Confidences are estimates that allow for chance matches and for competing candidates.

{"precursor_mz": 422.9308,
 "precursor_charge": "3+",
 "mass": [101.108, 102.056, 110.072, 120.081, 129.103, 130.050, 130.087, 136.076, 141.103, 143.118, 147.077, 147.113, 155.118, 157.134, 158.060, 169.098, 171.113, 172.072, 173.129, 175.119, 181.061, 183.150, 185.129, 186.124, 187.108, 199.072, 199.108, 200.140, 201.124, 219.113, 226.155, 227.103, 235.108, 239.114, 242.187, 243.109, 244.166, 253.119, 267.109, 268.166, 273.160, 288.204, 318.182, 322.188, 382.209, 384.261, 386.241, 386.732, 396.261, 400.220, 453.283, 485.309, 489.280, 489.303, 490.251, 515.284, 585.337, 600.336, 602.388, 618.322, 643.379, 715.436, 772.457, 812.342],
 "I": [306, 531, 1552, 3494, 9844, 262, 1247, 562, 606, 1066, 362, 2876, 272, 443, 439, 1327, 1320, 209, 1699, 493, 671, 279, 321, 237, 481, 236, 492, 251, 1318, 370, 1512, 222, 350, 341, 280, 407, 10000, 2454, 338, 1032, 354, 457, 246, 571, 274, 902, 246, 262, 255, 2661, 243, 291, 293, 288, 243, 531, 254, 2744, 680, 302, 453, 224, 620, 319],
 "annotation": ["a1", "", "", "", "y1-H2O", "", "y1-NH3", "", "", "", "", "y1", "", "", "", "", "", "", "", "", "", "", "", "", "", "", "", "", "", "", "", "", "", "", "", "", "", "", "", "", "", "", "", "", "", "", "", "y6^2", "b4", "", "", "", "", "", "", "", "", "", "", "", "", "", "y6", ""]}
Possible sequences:
- KVPAVPE[Carbamidomethyl]TLKK: outside chance, 10%
- K[Carbamidomethyl]VPAVPETLKK: outside chance, 10%
- KVPAVPETLK[Carbamidomethyl]K: outside chance, 10%

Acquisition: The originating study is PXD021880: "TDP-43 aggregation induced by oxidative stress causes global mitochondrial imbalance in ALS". The origin of the sample is Mus musculus. Digestion enzyme: trypsin. Acquisition instrument: Q Exactive HF. These are deconvoluted peaks, so an ion of higher charge, the precursor included, can appear at its 1+ m/z.